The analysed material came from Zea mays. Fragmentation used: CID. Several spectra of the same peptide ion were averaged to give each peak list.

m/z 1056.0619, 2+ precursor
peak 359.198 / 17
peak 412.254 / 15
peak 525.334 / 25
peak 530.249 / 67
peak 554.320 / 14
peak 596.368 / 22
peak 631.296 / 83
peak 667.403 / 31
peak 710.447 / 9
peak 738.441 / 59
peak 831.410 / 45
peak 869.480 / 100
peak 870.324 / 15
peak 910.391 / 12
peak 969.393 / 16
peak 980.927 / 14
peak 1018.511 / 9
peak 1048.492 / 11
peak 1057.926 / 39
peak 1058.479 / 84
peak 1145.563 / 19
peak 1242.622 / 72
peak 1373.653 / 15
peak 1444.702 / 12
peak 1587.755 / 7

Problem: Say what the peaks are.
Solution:
y4	530.249
y5 +T	631.296
y7 +TV	831.410
y10 +QSV	1145.563
y11 +P	1242.622
y12 +M	1373.653
y13 +A	1444.702
b4	412.254
b5 +L	525.334
b6 +A	596.368
b7 +A	667.403
b8 +A	738.441
b9 +M	869.480
a8	710.447

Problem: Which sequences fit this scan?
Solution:
  ILGQLAAAMPQSVTVTPEER [0.99]

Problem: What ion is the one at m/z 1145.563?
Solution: You are looking at y10 at m/z 1145.563, which corresponds to the last 10 residues (QSVTVTPEER), charge 1+.

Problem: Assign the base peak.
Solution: m/z 869.480 is identified as b9, representing the first 9 residues (ILGQLAAAM), charge 1+.